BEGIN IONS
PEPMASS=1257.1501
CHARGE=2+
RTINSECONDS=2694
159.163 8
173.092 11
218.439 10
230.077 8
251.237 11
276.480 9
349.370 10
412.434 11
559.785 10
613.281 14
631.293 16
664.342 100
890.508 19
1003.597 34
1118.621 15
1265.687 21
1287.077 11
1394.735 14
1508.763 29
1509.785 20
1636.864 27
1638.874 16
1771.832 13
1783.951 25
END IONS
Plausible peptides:
1) TAVTEEVFKNEFDILIPQTYR: 99%
Modified residues: none
Molecular formula: C115H177N27O36
Theoretical neutral mass: 2512.2850 Da
Error: +0.3 ppm
Share of listed intensity explained: 70%
Bond coverage: 11 of 20
Source protein: Hypothetical lipoprotein (Fjoh_5055, A5F9R8)
Precursor neutral mass: 2512.286 Da
Residues the ladder does not order: T1-A2, V3-E6, P17-R21
Matched peaks: 173.092: b2, 613.281: b6-H2O, 631.293: b6, 664.342: y5, 890.508: y7, 1003.597: y8, 1118.621: y9, 1265.687: y10, 1394.735: y11, 1508.763: y12, 1636.864: y13, 1783.951: y14

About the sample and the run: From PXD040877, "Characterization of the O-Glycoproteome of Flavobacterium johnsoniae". The biological material was derived from Flavobacterium johnsoniae UW101. Conditions of this sample: strain: UW101; extract: SDS-PAGE gel bands, trypsin digest. Digest: trypsin. The experiment used Orbitrap Fusion Lumos as its mass spectrometer.